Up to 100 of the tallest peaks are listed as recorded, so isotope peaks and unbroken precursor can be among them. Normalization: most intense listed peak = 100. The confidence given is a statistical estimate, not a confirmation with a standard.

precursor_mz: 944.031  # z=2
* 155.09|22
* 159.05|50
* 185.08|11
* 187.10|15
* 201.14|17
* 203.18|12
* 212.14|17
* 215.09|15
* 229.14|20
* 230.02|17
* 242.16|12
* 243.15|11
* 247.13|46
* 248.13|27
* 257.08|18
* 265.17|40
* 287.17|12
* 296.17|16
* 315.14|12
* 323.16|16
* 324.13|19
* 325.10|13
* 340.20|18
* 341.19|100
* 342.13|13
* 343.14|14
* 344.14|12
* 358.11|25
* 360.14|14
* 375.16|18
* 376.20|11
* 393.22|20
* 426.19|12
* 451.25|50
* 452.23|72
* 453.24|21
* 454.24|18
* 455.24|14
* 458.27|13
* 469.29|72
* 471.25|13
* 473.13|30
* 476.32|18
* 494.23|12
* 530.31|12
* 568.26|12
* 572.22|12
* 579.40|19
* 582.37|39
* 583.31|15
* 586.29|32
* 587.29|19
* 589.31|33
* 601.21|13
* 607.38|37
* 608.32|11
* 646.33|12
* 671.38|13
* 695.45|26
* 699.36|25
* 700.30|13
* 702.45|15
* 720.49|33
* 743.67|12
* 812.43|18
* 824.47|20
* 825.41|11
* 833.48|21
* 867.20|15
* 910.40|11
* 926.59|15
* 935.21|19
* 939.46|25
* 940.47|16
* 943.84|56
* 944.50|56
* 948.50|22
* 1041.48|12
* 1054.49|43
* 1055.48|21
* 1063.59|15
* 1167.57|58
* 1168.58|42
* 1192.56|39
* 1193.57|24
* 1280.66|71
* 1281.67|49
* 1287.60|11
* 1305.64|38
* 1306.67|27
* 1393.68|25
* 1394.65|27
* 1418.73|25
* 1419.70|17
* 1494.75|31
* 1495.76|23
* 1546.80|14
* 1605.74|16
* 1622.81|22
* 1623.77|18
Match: K[+8.0142]QQTIILDDELIQWK[+8.0142], probability 99%
Neutral mass: 1886.047 Da
Order not shown by the fragments: K1-Q2
Fragment assignments: [(341.19, "y2"), (452.23, "y3-NH3"), (469.29, "y3"), (1280.66, "y10"), (1167.57, "y9"), (451.25, "y3-H2O"), (159.05, "imm(W)"), (1281.67, "y10 13C"), (247.13, "b2-H2O"), (1054.49, "y8"), (1168.58, "y9 13C"), (265.17, "b2"), (1192.56, "b10"), (582.37, "y4"), (1305.64, "b11"), (607.38, "b5"), (720.49, "b6"), (589.31, "b5-H2O"), (1494.75, "y12"), (1394.65, "y11 13C"), (1306.67, "b11 13C"), (695.45, "y5"), (939.46, "y7"), (1418.73, "b12"), (1393.68, "y11"), (1193.57, "b10 13C"), (1495.76, "y12 13C"), (948.50, "b8"), (155.09, "y1"), (1622.81, "y13"), (1055.48, "y8 13C"), (833.48, "b7"), (453.24, "y3-NH3 13C"), (393.22, "b3"), (824.47, "y6"), (935.21, "p-H2O++"), (324.13, "y2-NH3"), (579.40, "a5"), (1623.77, "y13 13C"), (375.16, "b3-H2O"), (476.32, "b4-H2O"), (1419.70, "b12 13C"), (940.47, "y7 13C"), (323.16, "y2-H2O"), (1063.59, "b9"), (583.31, "y4 13C"), (702.45, "b6-H2O"), (1546.80, "b13"), (494.23, "b4"), (608.32, "b5 13C"), (1287.60, "b11-H2O"), (825.41, "y6 13C")]

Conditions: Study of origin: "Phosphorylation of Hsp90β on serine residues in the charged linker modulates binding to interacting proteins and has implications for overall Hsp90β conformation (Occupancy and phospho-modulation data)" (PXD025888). The origin of the sample is Homo sapiens. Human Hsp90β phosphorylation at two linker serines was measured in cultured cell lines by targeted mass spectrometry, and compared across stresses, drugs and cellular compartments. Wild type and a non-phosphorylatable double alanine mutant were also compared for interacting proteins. Note that the instrument was Orbitrap Fusion. Fragments were measured at unit resolution, so match them within 0.5 m/z.